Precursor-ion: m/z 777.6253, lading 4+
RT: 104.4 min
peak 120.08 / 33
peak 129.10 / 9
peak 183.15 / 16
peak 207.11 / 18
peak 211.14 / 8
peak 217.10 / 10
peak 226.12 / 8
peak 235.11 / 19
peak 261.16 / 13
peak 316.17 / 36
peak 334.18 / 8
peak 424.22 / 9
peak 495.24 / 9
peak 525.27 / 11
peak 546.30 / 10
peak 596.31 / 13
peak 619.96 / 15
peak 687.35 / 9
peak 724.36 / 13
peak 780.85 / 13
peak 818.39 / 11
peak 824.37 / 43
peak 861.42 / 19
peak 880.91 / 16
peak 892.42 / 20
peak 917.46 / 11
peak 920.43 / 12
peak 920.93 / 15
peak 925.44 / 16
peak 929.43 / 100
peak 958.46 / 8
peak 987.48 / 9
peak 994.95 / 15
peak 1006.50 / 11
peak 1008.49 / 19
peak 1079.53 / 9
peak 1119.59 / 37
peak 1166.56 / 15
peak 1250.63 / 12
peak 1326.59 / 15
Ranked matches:
- FSVVC[+57.0215]VEK[+57.0215]LMPLSSFC[+57.0215]SAFHQATYNK 55%
- FSVVC[+57.0215]VE[+57.0215]KLMPLSSFC[+57.0215]SAFHQATYNK 20%
The site of the modification is ambiguous.
Precursor neutral mass: 3106.472 Da
Peak annotations (first sequence):
- 929.43: y_16²⁺
- 824.37: y_14²⁺
- 1119.59: b_9
- 316.17: b_3-H2O
- 120.08: immonium F
- 892.42: y_22³⁺
- 861.42: y_7
- 235.11: b_2
- 1008.49: y_8
- 207.11: a_2
- 183.15: PL-CO internal
- 925.44: y_23³⁺
- 880.91: y_15²⁺
- 1326.59: y_11
- 1166.56: y_10
- 619.96: y_16³⁺
- 994.95: y_17²⁺
- 920.93: y_16-NH3²⁺
- 780.85: y_13²⁺
- 261.16: y_2
- 724.36: y_6
- 596.31: y_5
- 1250.63: b_10
- 920.43: y_16-H2O²⁺
- 1006.50: b_8
- 525.27: y_4
- 217.10: b_2-H2O
- 987.48: y_25³⁺
- 1079.53: y_9
- 495.24: b_8-NH3²⁺
- 424.22: y_3
- 129.10: y_1-H2O
- 211.14: PL internal
- 334.18: b_3
- 958.46: y_24³⁺

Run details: The sample material stems from Homo sapiens. DNMT3A1(1-427):H3Kc36me2 nucleosome complex cross-linked with EDC/sulfo-NHS, high-MW SDS-PAGE bands excised, trypsin digested, StageTip desalted; EASY-Spray 50 cm C18 nanoLC, Orbitrap Fusion Lumos, DDA, HCD, high/high acquisition. Sample details: material: recombinant DNMT3A1 (1-427) in complex with H3Kc36me2 nucleosomes; treatment: EDC/sulfo-NHS cross-linking; extract: gel bands above DNMT3A1 1-427, tryptic digest. The peptides result from digestion with trypsin. Data were collected on Orbitrap Fusion Lumos.